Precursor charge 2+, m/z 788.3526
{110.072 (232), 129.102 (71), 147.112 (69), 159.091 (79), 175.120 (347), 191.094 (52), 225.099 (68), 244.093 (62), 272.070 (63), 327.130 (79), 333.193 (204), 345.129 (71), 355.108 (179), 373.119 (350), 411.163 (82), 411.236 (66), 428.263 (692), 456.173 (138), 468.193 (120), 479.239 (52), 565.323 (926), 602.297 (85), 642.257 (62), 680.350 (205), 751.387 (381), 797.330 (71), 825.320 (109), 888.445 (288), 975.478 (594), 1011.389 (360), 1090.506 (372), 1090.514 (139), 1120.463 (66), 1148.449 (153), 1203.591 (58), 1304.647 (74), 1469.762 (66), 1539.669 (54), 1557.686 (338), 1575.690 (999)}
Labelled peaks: {"565.323": "y5+", "428.263": "y4+", "975.478": "y9+", "751.387": "y7+", "1090.506": "y10+", "1011.389": "b10+", "373.119": "b4+", "175.120": "y1+", "888.445": "y8+", "110.072": "H immonium", "680.350": "y6+", "355.108": "b4-H2O+", "1148.449": "b11+", "468.193": "b5-H2O+", "825.320": "b8+", "602.297": "y11++", "411.163": "int. DSHA", "1304.647": "y12+", "797.330": "a8+", "225.099": "int. SH", "411.236": "y4-NH3+", "272.070": "b3+", "1203.591": "y11+", "479.239": "y9-H2O++"}
Candidate: C[Pyro-carbamidomethyl]GATLDSHADHPGVR
Estimated probability: 70%

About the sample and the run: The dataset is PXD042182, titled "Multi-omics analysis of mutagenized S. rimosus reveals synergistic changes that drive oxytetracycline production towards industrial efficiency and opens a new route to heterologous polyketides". The sample is from Streptomyces rimosus subsp. rimosus. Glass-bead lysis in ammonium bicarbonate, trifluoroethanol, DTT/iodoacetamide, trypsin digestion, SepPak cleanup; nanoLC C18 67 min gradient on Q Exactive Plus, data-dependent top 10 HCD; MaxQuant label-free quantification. Sample conditions: material: cells. Proteolytic enzyme: trypsin. The software merged each recognised isotope cluster into one peak at charge 1.